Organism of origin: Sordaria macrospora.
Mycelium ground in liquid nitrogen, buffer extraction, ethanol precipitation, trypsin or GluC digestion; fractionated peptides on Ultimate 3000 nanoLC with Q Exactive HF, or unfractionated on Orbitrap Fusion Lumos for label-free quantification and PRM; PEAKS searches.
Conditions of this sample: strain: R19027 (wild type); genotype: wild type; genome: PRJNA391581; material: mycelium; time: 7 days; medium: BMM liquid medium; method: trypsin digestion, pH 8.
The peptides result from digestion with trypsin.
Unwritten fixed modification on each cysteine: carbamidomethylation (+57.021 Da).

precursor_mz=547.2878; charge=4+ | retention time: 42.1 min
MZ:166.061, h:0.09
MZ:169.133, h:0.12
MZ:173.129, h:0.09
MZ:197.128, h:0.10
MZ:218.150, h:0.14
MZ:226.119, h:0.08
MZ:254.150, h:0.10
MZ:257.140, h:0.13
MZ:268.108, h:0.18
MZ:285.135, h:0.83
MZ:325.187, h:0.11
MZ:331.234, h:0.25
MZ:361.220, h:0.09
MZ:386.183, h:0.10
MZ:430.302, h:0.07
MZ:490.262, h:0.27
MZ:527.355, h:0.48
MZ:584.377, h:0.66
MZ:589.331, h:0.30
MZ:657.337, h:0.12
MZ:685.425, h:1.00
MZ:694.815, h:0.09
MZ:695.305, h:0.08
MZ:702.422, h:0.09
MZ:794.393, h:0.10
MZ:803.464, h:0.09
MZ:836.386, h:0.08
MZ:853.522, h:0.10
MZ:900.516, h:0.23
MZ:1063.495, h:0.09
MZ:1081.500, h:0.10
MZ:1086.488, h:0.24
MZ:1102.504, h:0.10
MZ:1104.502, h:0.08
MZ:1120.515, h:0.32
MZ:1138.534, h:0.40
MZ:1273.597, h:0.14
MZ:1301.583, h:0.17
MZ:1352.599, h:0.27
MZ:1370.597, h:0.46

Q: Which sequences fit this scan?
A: FHTTAVHADTGYSLTGPVLAK
Estimated confidence: 99%

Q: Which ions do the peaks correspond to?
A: PV-CO internal = 169.13 | PV internal = 197.13 | y2 = 218.15 | GPV internal = 254.15 | a2 = 257.14 | b2 = 285.14 | y3 = 331.23 | b3 = 386.18 | y4 = 430.30 | y5 = 527.36 | y6 = 584.38 | b6 = 657.34 | y7 = 685.43 | b13++ = 694.82 | b7 = 794.39 | b10-H2O = 1063.50 | b10 = 1081.50 | b11-H2O = 1120.52 | b11 = 1138.53 | a12 = 1273.60 | b12 = 1301.58
Further peaks fit a co-eluting peptide: KVPQVSTPTLVEVSR/3 at m/z 547.32, with y3 = 361.22 | y4 = 490.26 | y5 = 589.33 | y7 = 803.46 | y8 = 900.52